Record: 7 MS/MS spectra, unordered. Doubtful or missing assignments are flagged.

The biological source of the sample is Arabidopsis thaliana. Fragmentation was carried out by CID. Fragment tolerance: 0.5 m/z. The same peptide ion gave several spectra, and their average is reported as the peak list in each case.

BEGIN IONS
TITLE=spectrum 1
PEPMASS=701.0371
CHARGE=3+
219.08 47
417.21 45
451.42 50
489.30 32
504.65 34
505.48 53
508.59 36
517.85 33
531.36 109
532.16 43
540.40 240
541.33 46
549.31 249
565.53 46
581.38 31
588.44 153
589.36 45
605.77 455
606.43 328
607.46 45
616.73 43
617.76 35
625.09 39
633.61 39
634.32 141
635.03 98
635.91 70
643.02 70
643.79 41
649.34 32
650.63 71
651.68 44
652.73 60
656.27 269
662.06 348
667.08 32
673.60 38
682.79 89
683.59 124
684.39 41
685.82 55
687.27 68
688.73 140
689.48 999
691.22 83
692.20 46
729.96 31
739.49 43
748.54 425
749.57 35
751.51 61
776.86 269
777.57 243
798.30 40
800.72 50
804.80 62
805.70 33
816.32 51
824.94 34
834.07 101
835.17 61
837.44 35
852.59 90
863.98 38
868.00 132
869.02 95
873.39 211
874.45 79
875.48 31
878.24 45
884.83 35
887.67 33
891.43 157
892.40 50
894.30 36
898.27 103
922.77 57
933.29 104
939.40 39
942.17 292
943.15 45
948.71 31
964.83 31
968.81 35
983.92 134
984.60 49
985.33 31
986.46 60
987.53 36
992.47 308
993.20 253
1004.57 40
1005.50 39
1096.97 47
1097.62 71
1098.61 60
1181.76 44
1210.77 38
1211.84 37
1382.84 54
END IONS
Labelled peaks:
ion	m/z
y2	219.08
y4-H2O	417.21
y5-H2O	531.36
y5	549.31
b2	581.38
y6-H2O	588.44
b9²⁺	605.77
y6	606.43
y6+i	607.46
b10²⁺	634.32
b11-H2O²⁺	682.79
b12²⁺	748.54
b13²⁺	776.86
b14²⁺	834.07
b5	852.59
y9-H2O	873.39
y9-H2O+i	874.45
y9	891.43
y9+i	892.40
b16-H2O²⁺	933.29
b16²⁺	942.17
b17²⁺	992.47
y10	1004.57
b8	1097.62
b8+i	1098.61
b9	1210.77
b11	1382.84
Peptide: [iTRAQ8plex]-LYSIASSALGDLGNSETV
Match confidence: 99%
PTMs: an iTRAQ 8-plex tag on the N-terminus | Chemical formula: C84[13C]7H149N22[15N]O33 | Calculated mass: 2100.0893 Da | Protein: Ferredoxin--NADP reductase, leaf isozyme 2, chloroplastic (LFNR2, Q8W493) | Species: Arabidopsis thaliana

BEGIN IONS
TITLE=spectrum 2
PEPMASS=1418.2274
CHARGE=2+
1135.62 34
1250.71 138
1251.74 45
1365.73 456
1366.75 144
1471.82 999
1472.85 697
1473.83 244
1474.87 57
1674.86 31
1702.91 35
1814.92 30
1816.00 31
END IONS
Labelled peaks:
ion	m/z
y14	1471.82
y14+i	1472.85
b12	1674.86
y17	1814.92
y17+i	1816.00
Peptide: [iTRAQ8plex]-C[Carbamidomethyl]QAPFLLDDPNVGMLFPADAIAR
Match confidence: 30%
Other contenders: [iTRAQ8plex]-C[Carbamidomethyl]QAPFLLDDPNVGMIFPADAIAR (30%)
These differ only by I and L, which have the same mass.

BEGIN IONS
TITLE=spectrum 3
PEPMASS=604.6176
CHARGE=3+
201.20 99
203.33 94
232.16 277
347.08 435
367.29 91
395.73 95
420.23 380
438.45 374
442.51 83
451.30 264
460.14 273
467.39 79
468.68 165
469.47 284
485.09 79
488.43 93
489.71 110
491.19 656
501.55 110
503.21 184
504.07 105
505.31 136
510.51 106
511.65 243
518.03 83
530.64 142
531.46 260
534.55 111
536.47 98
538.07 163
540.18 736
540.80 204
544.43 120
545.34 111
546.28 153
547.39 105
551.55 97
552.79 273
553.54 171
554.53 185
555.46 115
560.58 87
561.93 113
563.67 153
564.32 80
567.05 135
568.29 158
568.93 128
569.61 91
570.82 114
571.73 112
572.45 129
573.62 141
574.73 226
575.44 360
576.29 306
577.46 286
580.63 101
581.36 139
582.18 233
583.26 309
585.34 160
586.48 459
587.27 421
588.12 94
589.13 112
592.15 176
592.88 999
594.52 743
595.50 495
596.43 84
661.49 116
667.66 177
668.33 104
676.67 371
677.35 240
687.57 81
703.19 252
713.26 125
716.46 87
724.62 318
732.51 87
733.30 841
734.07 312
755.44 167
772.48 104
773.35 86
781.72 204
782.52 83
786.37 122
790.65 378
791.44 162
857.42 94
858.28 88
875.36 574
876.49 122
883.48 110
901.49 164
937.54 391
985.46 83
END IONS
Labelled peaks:
ion	m/z
y2	232.16
y3	347.08
b1	420.23
y8²⁺	438.45
y4	460.14
b2	491.19
y9²⁺	511.65
y10²⁺	540.18
y5	575.44
y12²⁺	661.49
b10²⁺	676.67
y6	703.19
b11-H2O²⁺	724.62
b4 or b11²⁺	733.30
b12²⁺ or b5	790.65
y8	875.36
y8+i	876.49
b6	937.54
Peptide: [iTRAQ8plex]-DAIEGM[Oxidation]N[Deamidated]GQDLDGR
Match confidence: 80%
Other contenders: [iTRAQ8plex]-DAIEGM[Oxidation]NGQ[Deamidated]DLDGR (20%)
The site of the modification is ambiguous.
Protein: Glycine-rich RNA-binding protein 7 (RBG7, Q03250) | Species: Arabidopsis thaliana

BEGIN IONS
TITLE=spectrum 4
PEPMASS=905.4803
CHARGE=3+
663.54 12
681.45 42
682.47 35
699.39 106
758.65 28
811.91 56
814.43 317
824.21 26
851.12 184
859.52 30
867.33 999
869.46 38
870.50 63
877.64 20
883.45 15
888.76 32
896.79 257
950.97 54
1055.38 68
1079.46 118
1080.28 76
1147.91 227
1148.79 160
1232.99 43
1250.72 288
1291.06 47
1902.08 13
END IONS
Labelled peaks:
ion	m/z
y17-H2O²⁺	811.91
y8	814.43
b15²⁺	851.12
b24³⁺	867.33
b17²⁺	950.97
b20²⁺	1079.46
b23²⁺	1250.72
b24-H2O²⁺	1291.06
Peptide: [iTRAQ8plex]-SVAQQQAGGAADQLASLSLGDNIVP
Match confidence: 60%

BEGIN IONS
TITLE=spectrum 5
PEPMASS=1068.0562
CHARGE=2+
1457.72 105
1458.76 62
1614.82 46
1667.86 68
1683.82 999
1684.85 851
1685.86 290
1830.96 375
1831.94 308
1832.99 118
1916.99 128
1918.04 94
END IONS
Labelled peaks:
ion	m/z
y10	1457.72
y10+i	1458.76
b12-NH3	1667.86
y12	1683.82
Peptide: [iTRAQ8plex]-FPENFTGC[Carbamidomethyl]QDLAK[iTRAQ8plex]
Match confidence: 90%
PTMs: an iTRAQ 8-plex tag on the N-terminus, carbamidomethylation on C8 and an iTRAQ 8-plex tag on K13 | Chemical formula: C81[13C]14H147N23[15N]2O28S | Calculated mass: 2134.0978 Da | Protein: Photosystem I reaction center subunit N, chloroplastic (PSAN, P49107) | Species: Arabidopsis thaliana

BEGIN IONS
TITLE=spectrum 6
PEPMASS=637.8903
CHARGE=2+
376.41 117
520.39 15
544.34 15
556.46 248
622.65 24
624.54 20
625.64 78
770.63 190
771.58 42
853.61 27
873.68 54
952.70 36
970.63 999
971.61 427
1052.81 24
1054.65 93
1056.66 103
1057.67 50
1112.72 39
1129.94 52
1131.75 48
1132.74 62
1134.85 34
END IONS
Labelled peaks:
ion	m/z
a1	376.41
y5	556.46
y7	770.63
y7+i	771.58
y8-H2O	853.61
b7-NH3	970.63
b7-NH3+i	971.61
Peptide: [iTRAQ8plex]-VTTLPNGLR
Match confidence: 90%
PTMs: an iTRAQ 8-plex tag on the N-terminus | Chemical formula: C49[13C]7H99N16[15N]O16 | Calculated mass: 1273.7661 Da | Protein: Probable mitochondrial-processing peptidase subunit beta, mitochondrial (MPPbeta, Q42290) | Species: Arabidopsis thaliana

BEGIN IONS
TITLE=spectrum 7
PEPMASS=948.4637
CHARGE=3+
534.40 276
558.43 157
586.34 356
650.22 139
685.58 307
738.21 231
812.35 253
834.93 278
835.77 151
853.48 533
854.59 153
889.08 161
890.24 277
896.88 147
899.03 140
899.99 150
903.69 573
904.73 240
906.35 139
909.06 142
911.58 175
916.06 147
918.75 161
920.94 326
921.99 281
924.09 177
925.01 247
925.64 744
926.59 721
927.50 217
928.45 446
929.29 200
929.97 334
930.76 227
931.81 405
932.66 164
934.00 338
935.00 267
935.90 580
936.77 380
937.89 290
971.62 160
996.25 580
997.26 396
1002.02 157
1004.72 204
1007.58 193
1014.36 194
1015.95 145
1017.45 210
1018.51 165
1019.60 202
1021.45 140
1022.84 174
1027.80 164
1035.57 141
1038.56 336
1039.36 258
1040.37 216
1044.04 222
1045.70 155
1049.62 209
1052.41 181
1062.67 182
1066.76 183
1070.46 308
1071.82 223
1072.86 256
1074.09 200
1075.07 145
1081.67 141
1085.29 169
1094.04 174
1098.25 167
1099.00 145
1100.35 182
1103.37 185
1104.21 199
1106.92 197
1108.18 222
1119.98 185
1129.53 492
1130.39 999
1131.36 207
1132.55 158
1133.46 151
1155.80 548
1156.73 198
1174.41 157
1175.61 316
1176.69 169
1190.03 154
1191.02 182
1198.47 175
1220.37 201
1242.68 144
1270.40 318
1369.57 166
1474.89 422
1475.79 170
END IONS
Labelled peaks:
ion	m/z
y4	534.40
b3	586.34
b11²⁺	685.58
y6	812.35
b14²⁺	834.93
b6 or y14²⁺	853.48
b15²⁺	903.69
y7	925.64
y17²⁺	996.25
y8	1038.56
b18²⁺	1098.25
y20²⁺	1129.53
b19²⁺	1155.80
y9	1175.61
y9+i	1176.69
b20²⁺	1220.37
y12	1474.89
y12+i	1475.79
Peptide: [iTRAQ8plex]-SGHPGLPMGC[Carbamidomethyl]APMAHILYDEVMR
Match confidence: 99%
PTMs: an iTRAQ 8-plex tag on the N-terminus and carbamidomethylation on C10 | Chemical formula: C116[13C]7H195N34[15N]O34S4 | Calculated mass: 2842.3694 Da | Protein: Transketolase-1, chloroplastic (TKL-1, Q8RWV0) | Species: Arabidopsis thaliana